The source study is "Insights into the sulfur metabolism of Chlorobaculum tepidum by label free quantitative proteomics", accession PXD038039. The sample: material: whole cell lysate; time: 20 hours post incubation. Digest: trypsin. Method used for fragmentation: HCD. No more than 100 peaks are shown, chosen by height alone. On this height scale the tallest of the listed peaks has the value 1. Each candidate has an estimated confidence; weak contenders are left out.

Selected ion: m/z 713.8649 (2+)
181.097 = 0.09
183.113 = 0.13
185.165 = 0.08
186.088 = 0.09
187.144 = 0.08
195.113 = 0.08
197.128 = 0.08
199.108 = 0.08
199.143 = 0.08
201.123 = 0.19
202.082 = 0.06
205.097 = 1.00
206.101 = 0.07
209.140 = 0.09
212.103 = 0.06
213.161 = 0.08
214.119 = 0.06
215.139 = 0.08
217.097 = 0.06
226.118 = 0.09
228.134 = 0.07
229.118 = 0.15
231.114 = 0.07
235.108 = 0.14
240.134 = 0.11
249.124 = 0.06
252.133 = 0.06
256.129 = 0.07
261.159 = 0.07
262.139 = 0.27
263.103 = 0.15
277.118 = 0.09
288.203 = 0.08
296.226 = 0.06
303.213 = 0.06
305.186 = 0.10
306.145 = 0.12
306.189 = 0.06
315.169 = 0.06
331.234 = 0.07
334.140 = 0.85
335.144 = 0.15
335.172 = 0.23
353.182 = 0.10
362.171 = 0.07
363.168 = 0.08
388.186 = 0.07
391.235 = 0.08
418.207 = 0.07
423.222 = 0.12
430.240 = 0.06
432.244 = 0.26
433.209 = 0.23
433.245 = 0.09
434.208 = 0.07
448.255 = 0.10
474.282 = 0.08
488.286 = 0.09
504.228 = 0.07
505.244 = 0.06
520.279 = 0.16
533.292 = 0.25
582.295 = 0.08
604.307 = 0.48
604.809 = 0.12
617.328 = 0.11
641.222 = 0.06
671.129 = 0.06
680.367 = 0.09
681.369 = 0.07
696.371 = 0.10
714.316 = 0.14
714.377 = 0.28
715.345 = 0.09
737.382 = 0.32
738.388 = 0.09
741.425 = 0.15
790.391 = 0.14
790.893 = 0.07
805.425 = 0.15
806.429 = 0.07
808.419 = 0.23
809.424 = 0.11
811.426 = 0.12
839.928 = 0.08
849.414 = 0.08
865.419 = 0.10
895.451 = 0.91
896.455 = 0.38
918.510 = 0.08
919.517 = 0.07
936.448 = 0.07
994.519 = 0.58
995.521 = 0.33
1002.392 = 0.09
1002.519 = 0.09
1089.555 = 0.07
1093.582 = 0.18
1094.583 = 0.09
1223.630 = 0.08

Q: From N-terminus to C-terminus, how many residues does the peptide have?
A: It contains 14 residues.

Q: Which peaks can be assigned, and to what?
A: 262.139 is y2, 432.244 is y4, 533.292 is y5, 680.367 is y6, 737.382 is y7, 808.419 is y8, 895.451 is y9, 994.519 is y10, 1093.582 is y11, 205.097 is b2, 334.140 is b3, 433.209 is b4, 306.145 is a3, 199.143 is int. VV, 201.123 is int. EV-CO, 229.118 is int. EV, 231.114 is int. FT-H2O, 249.124 is int. FT, 277.118 is int. FE, 363.168 is int. SAGF, 206.101 is b2 iso1, 335.144 is b3 iso1, 433.245 is y4 iso1, 434.208 is b4 iso1, 681.369 is y6 iso1, 738.388 is y7 iso1, 809.424 is y8 iso1, 896.455 is y9 iso1, 995.521 is y10 iso1, 1094.583 is y11 iso1

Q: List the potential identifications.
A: GFEVVSAGFTGIDK
Assignment confidence: high
Alternatives: none close

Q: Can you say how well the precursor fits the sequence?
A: Theoretical m/z = 713.8643, thus error = +0.9 ppm.